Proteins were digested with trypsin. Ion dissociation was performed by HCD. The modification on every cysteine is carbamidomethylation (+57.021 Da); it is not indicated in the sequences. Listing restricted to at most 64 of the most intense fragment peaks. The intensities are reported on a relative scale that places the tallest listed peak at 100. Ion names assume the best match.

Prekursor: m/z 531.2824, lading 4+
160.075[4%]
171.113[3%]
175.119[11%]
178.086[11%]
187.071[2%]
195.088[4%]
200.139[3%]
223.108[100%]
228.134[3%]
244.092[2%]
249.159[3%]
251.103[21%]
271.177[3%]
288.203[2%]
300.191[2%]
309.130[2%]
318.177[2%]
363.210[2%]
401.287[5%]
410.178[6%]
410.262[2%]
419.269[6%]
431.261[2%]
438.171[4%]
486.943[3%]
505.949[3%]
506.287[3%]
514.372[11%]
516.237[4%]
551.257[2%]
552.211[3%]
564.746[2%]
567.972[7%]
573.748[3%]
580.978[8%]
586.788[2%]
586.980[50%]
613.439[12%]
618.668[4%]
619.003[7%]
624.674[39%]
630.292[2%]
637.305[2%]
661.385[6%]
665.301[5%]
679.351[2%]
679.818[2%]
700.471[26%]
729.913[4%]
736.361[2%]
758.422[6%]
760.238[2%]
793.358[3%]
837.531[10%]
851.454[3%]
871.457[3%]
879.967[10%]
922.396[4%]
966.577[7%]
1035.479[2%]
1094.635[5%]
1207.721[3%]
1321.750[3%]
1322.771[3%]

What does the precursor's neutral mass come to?
The expression (m/z − 1.00728) × 4 evaluates to 2121.100 Da.

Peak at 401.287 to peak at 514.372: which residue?
Peak-to-peak difference 113.085; matches leucine or isoleucine (L/I), residue mass 113.084.

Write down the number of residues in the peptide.
19 residues.

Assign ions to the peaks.
175.119 is y1 +R | 288.203 is y2 +I | 401.287 is y3 +L | 514.372 is y4 +I | 613.439 is y5 +V | 700.471 is y6 +S | 837.531 is y7 +H | 419.269 is y7 2+ | 966.577 is y8 +E | 1094.635 is y9 +Q | 1207.721 is y10 +L | 1321.750 is y11 +N | 661.385 is y11 2+ | 729.913 is y12 2+ +H | 486.943 is y12 3+ | 758.422 is y13 2+ +G | 505.949 is y13 3+ | 851.454 is y15 2+ +GE | 567.972 is y15 3+ | 879.967 is y16 2+ +G | 586.980 is y16 3+ | 624.674 is y17 3+ +I | 251.103 is b2 +SY | 271.177 is y2-NH3 | 410.262 is y7-H2O 2+ | 871.457 is y16-NH3 2+ | 223.108 is a2 | 171.113 is internal IG | 187.071 is internal GE | 195.088 is internal GH | 200.139 is internal NL-CO | 228.134 is internal NL | 244.092 is internal GGE | 300.191 is internal SVI | 309.130 is internal GHN | 438.171 is internal EGHN | 506.287 is y13 3+ isotope

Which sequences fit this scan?
1) SYIGGEGHNLQEHSVILIR: 99%

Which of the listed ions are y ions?
y1, y2, y3, y4, y5, y6, y7, y8, y9, y10, y11, y12, y13, y15, y16 and y17.

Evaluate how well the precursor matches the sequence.
With a calculated m/z of 531.2815, the error comes to +1.8 ppm.

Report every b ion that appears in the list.
b2.